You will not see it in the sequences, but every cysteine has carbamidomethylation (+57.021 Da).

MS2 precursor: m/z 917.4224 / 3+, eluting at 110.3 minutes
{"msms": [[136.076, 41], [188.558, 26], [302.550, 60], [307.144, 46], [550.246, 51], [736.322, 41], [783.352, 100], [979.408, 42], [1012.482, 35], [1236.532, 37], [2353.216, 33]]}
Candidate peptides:
- QTDIDNLMVQQLDGTVNEWGWCK	toss-up, 60%
Neutral mass: 2749.245 Da
Identified fragments:
| m/z | ion |
|---|---|
| 783.352 | b7-NH3 |
| 550.246 | y4 |
| 307.144 | y2 |
| 979.408 | y7 |
| 736.322 | y5 |
| 1012.482 | b9-H2O |

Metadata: The origin of the sample is Cajanus cajan. Conditions of this sample: material: leaf. The enzyme used for digestion was trypsin. For these measurements the instrument was Q Exactive HF.